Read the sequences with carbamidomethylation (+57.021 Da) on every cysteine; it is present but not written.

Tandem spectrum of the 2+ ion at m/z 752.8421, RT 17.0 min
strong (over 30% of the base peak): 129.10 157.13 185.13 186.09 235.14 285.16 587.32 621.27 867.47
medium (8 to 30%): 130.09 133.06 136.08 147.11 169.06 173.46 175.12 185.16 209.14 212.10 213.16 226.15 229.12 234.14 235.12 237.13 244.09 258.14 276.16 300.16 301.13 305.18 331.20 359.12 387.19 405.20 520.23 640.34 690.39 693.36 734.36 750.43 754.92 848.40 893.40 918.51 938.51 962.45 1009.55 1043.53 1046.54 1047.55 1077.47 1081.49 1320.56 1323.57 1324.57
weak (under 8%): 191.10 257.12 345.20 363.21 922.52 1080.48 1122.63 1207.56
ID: AIDQDNNLTDEEK, 99%
Mods: none; Monoisotopic mass: 1503.6689 Da; Bond coverage: 11 of 12; Measured neutral mass: 1503.670 Da; Stretches of unproven order: A1-I2
Interpreted peaks: [(129.10, "y1-18"), (130.09, "y1-17"), (147.11, "y1"), (157.13, "a2"), (185.13, "b2"), (258.14, "y2-18"), (276.16, "y2"), (300.16, "b3"), (359.12, "internal-DQD"), (387.19, "y3-18"), (405.20, "y3"), (520.23, "y4"), (621.27, "y5"), (734.36, "y6"), (848.40, "y7"), (962.45, "y8"), (1077.47, "y9"), (1320.56, "y11")]
Likely also present: KPHVLDIDPNAASK/2 at m/z 752.91, with b2 226.15, y2 234.14, y3 305.18, b3 363.21, y6 587.32, b8 918.51, y10 1043.53

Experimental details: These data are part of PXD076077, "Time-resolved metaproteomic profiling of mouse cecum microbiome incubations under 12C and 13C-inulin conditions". Digestion enzyme: trypsin. Note that the data were acquired on Orbitrap Fusion with HCD fragmentation.